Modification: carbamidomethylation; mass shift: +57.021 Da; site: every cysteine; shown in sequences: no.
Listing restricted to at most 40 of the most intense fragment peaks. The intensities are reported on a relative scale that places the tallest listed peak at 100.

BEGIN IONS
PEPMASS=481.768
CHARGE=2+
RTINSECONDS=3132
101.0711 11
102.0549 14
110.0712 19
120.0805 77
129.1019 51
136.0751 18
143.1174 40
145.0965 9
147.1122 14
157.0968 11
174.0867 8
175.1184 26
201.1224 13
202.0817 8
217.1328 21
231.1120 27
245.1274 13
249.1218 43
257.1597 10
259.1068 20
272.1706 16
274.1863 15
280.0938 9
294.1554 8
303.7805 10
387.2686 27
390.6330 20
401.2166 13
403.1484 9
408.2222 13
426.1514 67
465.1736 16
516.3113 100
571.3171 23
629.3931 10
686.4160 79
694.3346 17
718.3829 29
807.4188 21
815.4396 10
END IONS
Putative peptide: EFGIELVR
Chance of being right: 0.99
Monoisotopic mass: 961.5233 Da
Share of listed intensity explained: 44%
Cleavages seen: 6 of 7
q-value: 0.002
Observed mass: 961.521 Da
Specificity: one end was not made by the enzyme
Residues whose order the peaks leave open: E1-F2
Fragment annotation: 102.0549: a1, 120.0805: Imm-F, 175.1184: y1, 249.1218: a2, 257.1597: y2-NH3, 259.1068: b2-H2O, 274.1863: y2, 387.2686: y3, 516.3113: y4, 629.3931: y5, 686.4160: y6

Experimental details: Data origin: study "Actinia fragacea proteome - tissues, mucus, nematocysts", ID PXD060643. The sample is from Actinia fragacea. Peptides were produced with trypsin as the protease. Instrument and fragmentation method: Q Exactive HF, HCD.